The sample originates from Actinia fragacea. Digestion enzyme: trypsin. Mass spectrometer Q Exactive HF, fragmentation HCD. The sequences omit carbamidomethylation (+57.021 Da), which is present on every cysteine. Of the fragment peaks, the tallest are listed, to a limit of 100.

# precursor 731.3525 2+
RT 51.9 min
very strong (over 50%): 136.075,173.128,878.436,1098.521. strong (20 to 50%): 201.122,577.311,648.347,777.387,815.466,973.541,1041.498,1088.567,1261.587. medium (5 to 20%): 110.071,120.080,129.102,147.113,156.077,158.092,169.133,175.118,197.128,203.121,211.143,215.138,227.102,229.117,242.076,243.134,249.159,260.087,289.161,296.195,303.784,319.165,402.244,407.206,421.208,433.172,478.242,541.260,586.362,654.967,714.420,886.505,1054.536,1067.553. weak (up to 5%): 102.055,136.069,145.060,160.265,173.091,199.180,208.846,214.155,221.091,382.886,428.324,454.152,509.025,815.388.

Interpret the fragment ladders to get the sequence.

The precursor appears at m/z 731.3525 with charge 2+; its neutral mass is 1460.690 Da.

y-ion ladder, read starting at the C-terminus, from H2O plus a proton (19.018):
y1 175.118: +156.100 = R
y3 407.206: +232.088 = a gap that may be M + T (this step gives no order)
y4 478.242: +71.036 = A
y5 577.311: +99.069 = V
y6 648.347: +71.036 = A
y7 777.387: +129.040 = E
y8 878.436: +101.049 = T
y9 1041.498: +163.062 = Y
y10 1098.521: +57.023 = G
y11 1261.587: +163.066 = Y
Final y -> MH+: 200.11 = a gap that may be L/I + S, or T + V (this step gives no order)

b-ion ladder, read starting at the N-terminus, from a single proton (1.007):
b2 201.122: +200.115 = a gap that may be L/I + S, or T + V (this step gives no order)
b4 421.208: +220.086 = a gap that may be G + Y (this step gives no order)

So far the sequence reads <gap 200.115>YGYTEAVA<gap 232.088>R, with masses in place of the unread parts.

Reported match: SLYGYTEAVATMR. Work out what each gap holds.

The gap of 200.115 is SL, calculated 200.116.
The gap of 232.088 is TM, calculated 232.088.
Whole peptide: calculated 1460.697 Da, measured 1460.690.

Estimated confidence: confident
Ion assignments: 175.118 y1+ +R | 407.206 y3+ +TM | 478.242 y4+ +A | 577.311 y5+ +V | 648.347 y6+ +A | 777.387 y7+ +E | 878.436 y8+ +T | 1041.498 y9+ +Y | 1098.521 y10+ +G | 1261.587 y11+ +Y | 201.122 b2+ +SL | 421.208 b4+ +YG | 158.092 y1-NH3+ | 173.128 a2+ | 173.091 internal AT | 221.091 internal YG | 102.055 imm(E) | 136.075 imm(Y)